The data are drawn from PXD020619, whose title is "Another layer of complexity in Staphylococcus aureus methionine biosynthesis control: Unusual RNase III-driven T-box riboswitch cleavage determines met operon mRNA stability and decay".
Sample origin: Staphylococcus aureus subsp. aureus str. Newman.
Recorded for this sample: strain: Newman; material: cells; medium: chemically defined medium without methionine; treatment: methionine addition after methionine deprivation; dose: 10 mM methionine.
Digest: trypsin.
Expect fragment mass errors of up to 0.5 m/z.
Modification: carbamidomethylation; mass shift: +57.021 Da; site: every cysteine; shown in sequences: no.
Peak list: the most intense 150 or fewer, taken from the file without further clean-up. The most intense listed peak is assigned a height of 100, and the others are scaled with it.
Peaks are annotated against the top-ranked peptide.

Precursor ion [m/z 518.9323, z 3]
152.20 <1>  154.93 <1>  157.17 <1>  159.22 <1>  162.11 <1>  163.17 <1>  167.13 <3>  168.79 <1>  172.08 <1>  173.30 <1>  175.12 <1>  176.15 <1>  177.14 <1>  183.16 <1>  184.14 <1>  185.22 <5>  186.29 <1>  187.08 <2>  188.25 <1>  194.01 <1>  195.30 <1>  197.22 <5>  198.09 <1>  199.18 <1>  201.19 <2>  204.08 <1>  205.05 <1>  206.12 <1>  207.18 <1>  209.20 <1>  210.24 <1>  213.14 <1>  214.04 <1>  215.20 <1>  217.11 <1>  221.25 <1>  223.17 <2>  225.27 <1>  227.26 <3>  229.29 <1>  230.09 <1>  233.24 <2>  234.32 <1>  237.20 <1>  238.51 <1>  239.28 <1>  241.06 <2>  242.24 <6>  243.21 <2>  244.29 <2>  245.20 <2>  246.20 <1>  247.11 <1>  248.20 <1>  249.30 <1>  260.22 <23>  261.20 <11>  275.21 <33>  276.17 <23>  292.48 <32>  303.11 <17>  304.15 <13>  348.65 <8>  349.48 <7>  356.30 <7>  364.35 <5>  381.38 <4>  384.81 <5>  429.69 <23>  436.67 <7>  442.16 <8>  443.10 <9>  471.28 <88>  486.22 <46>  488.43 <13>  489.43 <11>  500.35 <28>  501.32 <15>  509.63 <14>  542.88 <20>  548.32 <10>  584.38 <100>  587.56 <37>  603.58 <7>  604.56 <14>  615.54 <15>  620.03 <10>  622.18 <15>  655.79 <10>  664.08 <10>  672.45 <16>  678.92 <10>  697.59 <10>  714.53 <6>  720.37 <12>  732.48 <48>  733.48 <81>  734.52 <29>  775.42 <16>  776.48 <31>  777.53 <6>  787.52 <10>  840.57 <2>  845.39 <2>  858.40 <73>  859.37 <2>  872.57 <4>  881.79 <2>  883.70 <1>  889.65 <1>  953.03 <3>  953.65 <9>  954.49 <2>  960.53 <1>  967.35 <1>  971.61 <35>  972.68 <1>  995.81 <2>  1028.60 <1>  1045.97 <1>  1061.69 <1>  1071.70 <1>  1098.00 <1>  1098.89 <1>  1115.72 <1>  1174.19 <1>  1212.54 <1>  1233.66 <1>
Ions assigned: [(185.22, "y1 +R[+10.0083]"), (242.24, "y2 +G"), (356.30, "y3 +N"), (471.28, "y4 +D"), (584.38, "y5 +I"), (697.59, "y6 +L"), (384.81, "y7^2+ +A"), (442.16, "y8^2+ +D"), (655.79, "y12^2+"), (672.45, "b6"), (787.52, "b7 +D"), (858.40, "b8 +A"), (429.69, "b8^2+"), (971.61, "b9 +L"), (486.22, "b9^2+"), (542.88, "b10^2+ +I"), (167.13, "y1-H2O"), (859.37, "b8 M+1"), (972.68, "b9 M+1")]
Shortlist:
1. MLQEAVDALIDNGR[+10.0083] (secure, 99%)
PTMs: a heavy SILAC label on R14
Elemental formula: C58[13C]6H109N15[15N]4O23S
Theoretical neutral mass: 1553.7747 Da
Cleavages seen: 9 of 13
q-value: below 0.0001
Observed mass: 1553.775 Da